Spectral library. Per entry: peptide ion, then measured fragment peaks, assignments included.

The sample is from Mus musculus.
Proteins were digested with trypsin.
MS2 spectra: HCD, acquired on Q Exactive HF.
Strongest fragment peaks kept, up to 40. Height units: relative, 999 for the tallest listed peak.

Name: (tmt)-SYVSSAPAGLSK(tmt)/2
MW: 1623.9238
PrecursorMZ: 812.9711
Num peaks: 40
169.097 46 int(AP)
188.160 44
197.245 44
226.119 72 int(PAG)
230.170 999 intact tag
230.176 125
248.181 363
255.098 67
287.192 46
289.207 98 a1
301.424 644
301.434 148
317.201 334 b1
343.254 53
376.276 238 y1
397.157 43
452.271 215 a2
463.309 177 y2
480.265 444 b2
481.072 50
551.339 74 a3
551.667 51
579.334 256 b3
633.413 160 y4
666.367 197 b4
725.405 64 a5
727.283 90
735.391 67 b5-H2O
753.398 319 b5
780.368 43
801.504 466 y6
806.429 61 b6-H2O
824.434 85 b6
872.538 44 y7
1043.671 48
1046.598 50 y9
1440.856 44
1578.498 46
1611.222 46
1669.911 51
Confidence: 99%

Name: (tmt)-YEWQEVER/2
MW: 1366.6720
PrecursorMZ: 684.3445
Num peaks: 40
136.076 108 imm Y
146.064 77
157.061 87
158.092 120 y1-NH3
159.092 204 imm W
174.058 94
175.119 746 y1
184.072 328
186.153 76
188.160 102
201.124 87
213.543 347
226.119 79
230.170 999 intact tag
248.181 398
258.109 76 int(QE)
269.124 118
287.135 101 y2-NH3
288.101 109
298.118 109
301.424 111
304.162 72 y2
315.145 81 int(WQ)
357.123 185
365.238 121 a1
376.275 140
393.233 182 b1
403.230 178 y3
494.281 96 a2
522.276 376 b2
708.356 208 b3
808.418 81 a4
836.414 223 b4
846.410 171 y6
937.459 103 a5
965.456 220 b5
975.450 89 y7
1209.552 117
1210.554 141
1213.561 186
Confidence: 99%

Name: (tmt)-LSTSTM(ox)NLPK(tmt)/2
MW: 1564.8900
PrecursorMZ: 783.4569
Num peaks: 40
133.043 201
158.136 35
162.022 93
173.150 28
175.119 34
179.049 170
186.153 32
188.160 94
213.033 31
213.149 38
230.170 999 intact tag
230.176 61
248.181 547
273.212 31
301.244 36
301.429 148
315.259 171 a1
319.210 36
329.239 36
343.254 158 b1
376.276 99 y1
430.287 105 b2
473.329 625 y2
527.340 45
531.333 96 b3
586.412 41 y3
635.391 43
691.419 30 a5
719.414 80 b5
725.350 70
751.451 83 precursor-CH4SO(2+)
751.955 93 precursor-CH4SO(2+) M+1
757.478 143
802.452 82 b6-CH4SO
888.498 42
916.493 209 b7-CH4SO
980.492 36 b7
1001.582 36
1029.578 116 b8-CH4SO
1467.144 28
Confidence: 99%

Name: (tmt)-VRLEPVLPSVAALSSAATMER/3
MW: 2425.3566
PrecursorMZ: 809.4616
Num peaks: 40
157.097 382 int(PS-CO)
167.081 437 int(PS-H2O)
175.119 866 y1
185.092 551 int(PS)
230.170 345 intact tag
248.181 198
266.150 428 int(PSV-H2O)
284.160 295 int(PSV)
350.239 186
355.197 266 int(PSVA)
364.236 372 b4(2+)
412.763 481 b5(2+)
448.300 898
462.296 392 b6(2+)
504.842 361
518.840 559 b7(2+)
567.366 218 b8(2+)
601.876 330 b9-H2O(2+)
602.378 366 b9-H2O(2+) M+1
607.287 181 y5
610.882 480 b9(2+)
651.411 210 b10-H2O(2+)
660.918 186
678.323 213 y6
695.934 222 b11(2+)
696.436 230 b11(2+) M+1
710.440 399 b4-NH3
727.466 370 b4
765.356 415 y7
852.388 999 y8
895.593 661 a6
906.562 205 b6-NH3
923.587 556 b6
965.472 471 y9
1008.677 881 a7
1036.509 553 y10
1036.672 782 b7
1107.546 599 y11
1390.699 322 y14
1391.702 405 y14 M+1
Confidence: 99%

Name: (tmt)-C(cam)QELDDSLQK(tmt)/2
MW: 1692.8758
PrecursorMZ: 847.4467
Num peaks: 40
173.150 70
176.160 71
186.153 86
188.160 96
203.049 44
213.680 173
230.170 999 intact tag
230.176 84
248.181 115
301.422 37
359.212 63
362.205 229 a1
376.275 302 y1
390.200 274 b1
407.227 45
487.271 136
487.308 40 y2-NH3
490.264 94 a2
504.334 171 y2
518.259 169 b2
558.344 55
586.339 64
617.418 48 y3
619.307 127 a3
647.302 273 b3
704.451 237 y4
732.391 40 a4
760.386 98 b4
819.477 126 y5
875.413 164 b5
934.505 65 y6
990.440 272 b6
1047.587 47 y7
1077.471 113 b7
1162.560 38
1176.631 35 y8
1318.611 43 b9
1535.755 35
1536.755 49
1538.765 64
Confidence: 99%

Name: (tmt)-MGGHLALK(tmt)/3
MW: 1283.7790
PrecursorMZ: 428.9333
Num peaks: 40
157.133 21
190.946 206
192.962 16
218.868 49
220.884 13
230.170 105 intact tag
230.868 21
242.868 18
248.181 38
270.863 136
276.874 14
288.874 331
290.889 16
292.662 71
292.887 66
301.425 64
306.660 21 b4(2+)
308.900 73
310.898 55
320.882 39
322.898 14
324.913 16
332.881 33
336.877 17
338.893 14
340.908 111
350.892 107
361.211 18 b1
368.804 19
368.903 999
376.275 108 y1
386.914 102
418.231 49 b2
447.258 61 a3
475.253 305 b3
489.360 90 y2
560.397 110 y3
584.317 98 a4
612.312 69 b4
673.482 25 y4
Confidence: 99%